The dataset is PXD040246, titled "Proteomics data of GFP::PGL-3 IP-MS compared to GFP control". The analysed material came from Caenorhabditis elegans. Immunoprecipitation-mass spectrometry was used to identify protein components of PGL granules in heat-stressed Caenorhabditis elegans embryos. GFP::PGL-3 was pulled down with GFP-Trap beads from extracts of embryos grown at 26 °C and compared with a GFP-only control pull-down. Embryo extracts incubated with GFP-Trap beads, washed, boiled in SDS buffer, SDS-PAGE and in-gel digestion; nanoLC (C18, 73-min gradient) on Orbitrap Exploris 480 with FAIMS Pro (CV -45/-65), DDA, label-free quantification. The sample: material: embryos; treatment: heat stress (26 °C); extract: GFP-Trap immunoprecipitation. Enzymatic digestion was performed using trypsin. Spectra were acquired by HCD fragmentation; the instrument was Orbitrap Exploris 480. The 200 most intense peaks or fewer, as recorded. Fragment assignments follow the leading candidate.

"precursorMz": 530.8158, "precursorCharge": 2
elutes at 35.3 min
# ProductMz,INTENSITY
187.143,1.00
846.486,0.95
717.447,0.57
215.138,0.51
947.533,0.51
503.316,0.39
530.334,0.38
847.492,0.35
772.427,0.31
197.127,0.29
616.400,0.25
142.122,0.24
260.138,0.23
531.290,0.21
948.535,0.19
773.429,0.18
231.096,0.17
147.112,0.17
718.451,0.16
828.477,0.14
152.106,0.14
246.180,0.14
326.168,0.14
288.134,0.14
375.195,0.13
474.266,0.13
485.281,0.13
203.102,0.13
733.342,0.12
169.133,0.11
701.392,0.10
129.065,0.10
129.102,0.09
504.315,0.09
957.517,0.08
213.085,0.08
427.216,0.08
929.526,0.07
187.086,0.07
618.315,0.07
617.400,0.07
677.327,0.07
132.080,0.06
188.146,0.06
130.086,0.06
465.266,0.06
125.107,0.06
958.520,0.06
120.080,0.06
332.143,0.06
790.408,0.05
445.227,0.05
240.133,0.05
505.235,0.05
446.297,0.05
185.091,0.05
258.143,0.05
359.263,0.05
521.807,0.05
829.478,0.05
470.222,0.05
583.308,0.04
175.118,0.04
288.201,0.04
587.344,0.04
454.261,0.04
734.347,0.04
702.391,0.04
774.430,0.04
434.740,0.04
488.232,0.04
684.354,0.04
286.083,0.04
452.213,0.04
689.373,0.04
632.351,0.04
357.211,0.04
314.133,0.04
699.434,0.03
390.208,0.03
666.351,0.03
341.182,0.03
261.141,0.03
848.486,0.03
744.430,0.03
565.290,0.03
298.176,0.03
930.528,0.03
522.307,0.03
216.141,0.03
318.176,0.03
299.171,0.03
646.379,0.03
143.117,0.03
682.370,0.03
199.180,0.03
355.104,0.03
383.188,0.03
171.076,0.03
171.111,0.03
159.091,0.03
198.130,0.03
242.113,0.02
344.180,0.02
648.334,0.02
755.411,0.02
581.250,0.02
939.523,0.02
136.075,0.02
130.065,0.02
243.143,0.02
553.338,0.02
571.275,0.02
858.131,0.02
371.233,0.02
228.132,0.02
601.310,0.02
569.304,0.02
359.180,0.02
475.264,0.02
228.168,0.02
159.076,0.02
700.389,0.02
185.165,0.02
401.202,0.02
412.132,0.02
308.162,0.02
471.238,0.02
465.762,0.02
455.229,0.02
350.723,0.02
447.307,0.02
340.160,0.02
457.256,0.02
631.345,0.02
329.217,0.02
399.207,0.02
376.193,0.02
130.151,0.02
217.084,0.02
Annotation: 147.112: y(1)+, 246.180: y(2)+, 359.263: y(3)+, 446.297: y(4)+, 503.316: y(5)+, 616.400: y(6)+, 717.447: y(7)+, 846.486: y(8)+, 947.533: y(9)+, 474.266: y(9)++, 215.138: b(2)+, 344.180: b(3)+, 445.227: b(4)+, 129.102: y(1)-H2O+, 130.086: y(1)-NH3+, 228.168: y(2)-H2O+, 699.434: y(7)-H2O+, 828.477: y(8)-H2O+, 929.526: y(9)-H2O+, 465.266: y(9)-H2O++, 197.127: b(2)-H2O+, 326.168: b(3)-H2O+, 427.216: b(4)-H2O+, 684.354: b(7)-H2O+, 187.143: a(2)+, 521.807: precursor-H2O++, 143.117: int. IG-CO, 171.111: int. IG, 203.102: int. TE-CO, 213.085: int. TE-H2O, 231.096: int. TE, 240.133: int. IGS-H2O, 258.143: int. IGS, 314.133: int. TET-H2O, 332.143: int. TET, 357.211: int. GSIV, 401.202: int. ETIG, 188.146: a(2)+ M+1, 198.130: b(2)-H2O+ M+1, 216.141: b(2)+ M+1, 504.315: y(5)+ M+1, 522.307: precursor-H2O++ M+1, 617.400: y(6)+ M+1, 718.451: y(7)+ M+1, 829.478: y(8)-H2O+ M+1, 847.492: y(8)+ M+1, 930.528: y(9)-H2O+ M+1, 948.535: y(9)+ M+1
Hits:
  LTETIGSIVK [99%]
Modified residues: none | Elemental formula: C47H85N11O16 | Share of listed intensity explained: 60% | Bond coverage: 9 of 9 | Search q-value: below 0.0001 | Protein's organism: Caenorhabditis elegans | Precursor neutral mass: 1059.617 Da | Residues the ladder does not order: none